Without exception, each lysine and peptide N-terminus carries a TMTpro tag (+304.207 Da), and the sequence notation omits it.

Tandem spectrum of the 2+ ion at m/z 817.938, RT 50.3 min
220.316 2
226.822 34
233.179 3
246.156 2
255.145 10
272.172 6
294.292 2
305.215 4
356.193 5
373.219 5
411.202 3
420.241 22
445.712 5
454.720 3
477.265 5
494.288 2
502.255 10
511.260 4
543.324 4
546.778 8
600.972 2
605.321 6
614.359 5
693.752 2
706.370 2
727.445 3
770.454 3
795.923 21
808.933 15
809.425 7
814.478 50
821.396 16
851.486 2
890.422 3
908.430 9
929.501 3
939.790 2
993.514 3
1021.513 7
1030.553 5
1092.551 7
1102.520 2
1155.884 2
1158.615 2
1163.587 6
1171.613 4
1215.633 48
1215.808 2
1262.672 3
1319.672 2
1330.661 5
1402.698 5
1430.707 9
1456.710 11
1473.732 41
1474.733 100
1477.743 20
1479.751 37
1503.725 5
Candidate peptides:
  DGQTDSLAAVTPR (99%)
Modifications: only the fixed ones
Chemical formula: C62[13C]7H116N18[15N]2O25
Backbone bonds with an ion: 11 of 12
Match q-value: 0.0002
From protein: FecR protein domain-containing protein (Bd2405, Q6MKI5)
Measured neutral mass: 1633.861 Da
Order not shown by the fragments: P12-R13
Peak identities: y2-NH3 at 255.15 | y2 at 272.17 | cleaved tag at 305.22 | y3-NH3 at 356.19 | y3 at 373.22 | b1 at 420.24 | b2 at 477.27 | y5 at 543.32 | b3 at 605.32 | y6 at 614.36 | b4 at 706.37 | y7 at 727.45 | parent-H2O++ at 808.93 | parent-NH3++ at 809.43 | y8 at 814.48 | b5 at 821.40 | b6-H2O at 890.42 | b6 at 908.43 | y9 at 929.50 | a7 at 993.51 | b7 at 1021.51 | y10 at 1030.55 | b8 at 1092.55 | y11 at 1158.62 | b9 at 1163.59 | y12 at 1215.63

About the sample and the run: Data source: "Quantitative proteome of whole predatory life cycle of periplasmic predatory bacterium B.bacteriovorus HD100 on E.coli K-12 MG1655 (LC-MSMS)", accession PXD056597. Derived from Bdellovibrio bacteriovorus HD100. Recorded for this sample: strain: HD100 and K-12 MG1655; material: cell pellet; genotype: wild type; medium: Ca/HEPES buffer. Digestion: trypsin. Instrument = Orbitrap Fusion Lumos.